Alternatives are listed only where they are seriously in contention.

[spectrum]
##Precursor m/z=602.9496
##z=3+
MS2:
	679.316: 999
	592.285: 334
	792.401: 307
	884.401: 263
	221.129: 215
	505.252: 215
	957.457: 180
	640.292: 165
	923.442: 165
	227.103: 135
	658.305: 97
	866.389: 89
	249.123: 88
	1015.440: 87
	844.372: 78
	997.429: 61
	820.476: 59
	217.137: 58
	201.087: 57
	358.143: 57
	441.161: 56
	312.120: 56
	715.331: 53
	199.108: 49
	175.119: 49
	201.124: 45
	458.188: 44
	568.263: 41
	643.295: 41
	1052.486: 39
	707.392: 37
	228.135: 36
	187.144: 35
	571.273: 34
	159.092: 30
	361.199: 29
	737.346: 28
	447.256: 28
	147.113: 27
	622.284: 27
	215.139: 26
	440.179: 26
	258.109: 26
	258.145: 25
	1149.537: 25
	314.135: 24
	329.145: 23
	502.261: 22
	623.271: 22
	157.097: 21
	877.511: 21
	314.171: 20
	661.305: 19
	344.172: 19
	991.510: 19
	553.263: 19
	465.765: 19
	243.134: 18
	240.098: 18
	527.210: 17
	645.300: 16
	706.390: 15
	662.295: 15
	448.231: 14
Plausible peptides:
* QEAELSPEMISSGSWR | 0.99
PTMs: none
Chemical formula: C76H119N21O28S
Precursor error: +0.9 ppm
Explained intensity: 76%
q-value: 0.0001
Protein: Phenylalanine--tRNA ligase alpha subunit (Farsa, Q8C0C7)
Location: 188-203
Precursor neutral mass: 1805.827 Da
Fragment assignments:
imm(W): 159.092
y1+: 175.119
int(PE-CO): 199.108
int(EA): 201.087
int(LS): 201.124
int(EL-CO): 215.139
int(PE): 227.103
b2-H2O+: 240.098
int(EL): 243.134
b2+: 258.109
b3-NH3+: 312.120
int(SPE): 314.135
int(AEL): 314.171
b3+: 329.145
y2-NH3+: 344.172
int(PEM): 358.143
y2+: 361.199
b4-H2O+: 440.179
b4-NH3+: 441.161
y3+: 448.231
b4+: 458.188
y4+: 505.252
b5-H2O+: 553.263
b5+: 571.273
y5+: 592.285
b6-H2O+: 640.292
b6+: 658.305
y6-H2O+: 661.305
y6-NH3+: 662.295
y6+: 679.316
b7-H2O+: 737.346
y7+: 792.401
b8-H2O+: 866.389
b8+: 884.401
y8+: 923.442
b9-H2O+: 997.429
b9+: 1015.440
y9+: 1052.486
y10+: 1149.537

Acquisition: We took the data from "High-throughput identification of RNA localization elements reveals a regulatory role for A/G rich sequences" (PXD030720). Source organism: Mus musculus. The sample: material: RNA pull-down eluate from differentiated neuronal cell lysate; extract: desthiobiotinylated RNA affinity purification. Enzyme used for proteolysis: trypsin. Measurements were performed with Q Exactive HF as the instrument. Multiply charged fragments may be listed at their singly charged m/z, since the data were charge-deconvoluted.